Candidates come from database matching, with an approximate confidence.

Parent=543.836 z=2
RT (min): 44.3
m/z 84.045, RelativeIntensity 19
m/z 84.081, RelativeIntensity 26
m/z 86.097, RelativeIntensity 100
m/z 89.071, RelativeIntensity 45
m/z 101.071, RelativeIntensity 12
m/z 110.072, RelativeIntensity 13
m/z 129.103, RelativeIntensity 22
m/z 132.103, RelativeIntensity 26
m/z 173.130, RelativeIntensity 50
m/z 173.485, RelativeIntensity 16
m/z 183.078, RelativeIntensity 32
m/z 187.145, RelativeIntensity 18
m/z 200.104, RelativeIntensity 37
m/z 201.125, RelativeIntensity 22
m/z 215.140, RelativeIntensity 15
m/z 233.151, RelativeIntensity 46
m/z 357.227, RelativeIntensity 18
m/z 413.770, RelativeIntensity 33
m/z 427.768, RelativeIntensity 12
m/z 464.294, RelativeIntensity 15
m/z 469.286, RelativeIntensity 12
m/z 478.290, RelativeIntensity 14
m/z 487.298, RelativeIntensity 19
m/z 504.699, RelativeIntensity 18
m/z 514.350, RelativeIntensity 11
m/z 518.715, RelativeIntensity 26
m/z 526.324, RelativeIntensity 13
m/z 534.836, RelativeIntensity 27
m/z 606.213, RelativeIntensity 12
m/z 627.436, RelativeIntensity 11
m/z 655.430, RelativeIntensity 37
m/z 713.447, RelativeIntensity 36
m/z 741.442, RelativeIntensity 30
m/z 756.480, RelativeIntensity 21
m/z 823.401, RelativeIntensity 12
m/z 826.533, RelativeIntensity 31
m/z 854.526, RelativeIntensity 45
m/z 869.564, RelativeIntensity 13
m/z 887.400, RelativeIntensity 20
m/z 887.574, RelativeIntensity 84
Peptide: AQSKRGILTL
P(correct): 90%
Mods: none | Bond coverage: 4 of 9 | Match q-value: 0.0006 | Measured neutral mass: 1085.657 Da | Order not shown by the fragments: A1-Q2, S3-I7
Interpreted peaks:
mz,ion
132.10,y1+
233.15,y2+
887.57,y8+
200.10,b2+
741.44,b7+
854.53,b8+
427.77,b8++
478.29,b9++
215.14,y2-H2O+
869.56,y8-H2O+
183.08,b2-NH3+
469.29,b9-H2O++
713.45,a7+
826.53,a8+
534.84,precursor-H2O++
84.05,immonium Q-NH3
84.08,immonium K-NH3
86.10,immonium L/I
101.07,immonium Q

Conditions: Species sampled: Homo sapiens. Sample details: run type: fraction series; strain: SK-N-MC expressing HLA-A*02:01; material: cells; health: Ewing sarcoma; treatment: interferon gamma; dose: 100 IU/mL; time: 24 h; extract: HLA class I peptides (bb7.2 immunoprecipitation); fraction: 1. Enzyme field: none; sample not digested. How were the spectra acquired? On Orbitrap Fusion, using HCD.